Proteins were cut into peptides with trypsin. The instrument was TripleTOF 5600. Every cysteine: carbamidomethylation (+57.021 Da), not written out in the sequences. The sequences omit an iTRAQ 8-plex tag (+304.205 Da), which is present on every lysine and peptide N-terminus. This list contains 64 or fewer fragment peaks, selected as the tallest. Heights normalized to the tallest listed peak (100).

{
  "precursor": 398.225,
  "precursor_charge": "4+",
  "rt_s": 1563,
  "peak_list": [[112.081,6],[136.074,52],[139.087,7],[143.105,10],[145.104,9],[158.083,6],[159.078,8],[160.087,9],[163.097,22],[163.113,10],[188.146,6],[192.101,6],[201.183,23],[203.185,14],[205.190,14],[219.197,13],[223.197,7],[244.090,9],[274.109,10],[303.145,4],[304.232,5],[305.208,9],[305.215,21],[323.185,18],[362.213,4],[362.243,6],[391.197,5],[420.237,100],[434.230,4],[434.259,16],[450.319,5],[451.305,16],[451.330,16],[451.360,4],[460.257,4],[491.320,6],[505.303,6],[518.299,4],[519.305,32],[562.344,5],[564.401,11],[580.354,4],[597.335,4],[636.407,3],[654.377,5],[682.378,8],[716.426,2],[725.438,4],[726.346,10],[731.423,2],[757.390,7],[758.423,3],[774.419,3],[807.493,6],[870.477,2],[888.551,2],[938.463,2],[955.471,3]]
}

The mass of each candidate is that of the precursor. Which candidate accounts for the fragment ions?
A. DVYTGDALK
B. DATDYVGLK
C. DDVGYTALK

A - DVYTGDALK.

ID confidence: near certain
Peak annotations: 420.237 [b1] | 136.074 [Y immonium] | 519.305 [b2] | 305.215 [intact tag] | 564.401 [y2] | 682.378 [b3] | 807.493 [y5] | 491.320 [a2] | 654.377 [a3] | 955.471 [b6]